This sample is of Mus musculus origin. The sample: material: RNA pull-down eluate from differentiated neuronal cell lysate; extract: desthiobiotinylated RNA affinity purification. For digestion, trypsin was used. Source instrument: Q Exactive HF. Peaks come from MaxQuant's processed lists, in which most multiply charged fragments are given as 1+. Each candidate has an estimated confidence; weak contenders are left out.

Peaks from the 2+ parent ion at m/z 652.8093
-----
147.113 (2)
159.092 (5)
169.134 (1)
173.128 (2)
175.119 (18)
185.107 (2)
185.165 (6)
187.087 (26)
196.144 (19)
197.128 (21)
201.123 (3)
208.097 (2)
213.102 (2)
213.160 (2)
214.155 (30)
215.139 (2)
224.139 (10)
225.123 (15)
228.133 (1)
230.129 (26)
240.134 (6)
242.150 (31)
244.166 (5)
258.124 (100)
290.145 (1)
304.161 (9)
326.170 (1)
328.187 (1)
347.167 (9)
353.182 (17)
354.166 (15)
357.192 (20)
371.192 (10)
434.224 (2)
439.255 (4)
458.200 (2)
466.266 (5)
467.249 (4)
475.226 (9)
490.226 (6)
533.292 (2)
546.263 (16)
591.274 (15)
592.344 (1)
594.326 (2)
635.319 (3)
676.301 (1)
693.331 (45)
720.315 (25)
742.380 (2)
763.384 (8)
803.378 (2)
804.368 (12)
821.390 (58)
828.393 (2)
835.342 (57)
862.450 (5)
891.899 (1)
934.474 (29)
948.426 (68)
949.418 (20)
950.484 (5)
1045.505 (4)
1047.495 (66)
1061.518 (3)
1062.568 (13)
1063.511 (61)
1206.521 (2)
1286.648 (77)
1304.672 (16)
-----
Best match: AWVLDETGEER - 0.99
PTMs: none; Calculated mass: 1303.6044 Da; Error: -0.3 ppm; Cleavages seen: 8 of 10; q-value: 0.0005; Protein's organism: Mus musculus; Stretches of unproven order: A1-W2, G8-E9
Peak identities:
m/z 159.092: imm(W)
m/z 175.119: y1
m/z 230.129: a2
m/z 258.124: b2
m/z 304.161: y2
m/z 328.187: internal-VLD
m/z 357.192: b3
m/z 490.226: y4
m/z 591.274: y5
m/z 720.315: y6
m/z 835.342: y7
m/z 948.426: y8
m/z 1047.495: y9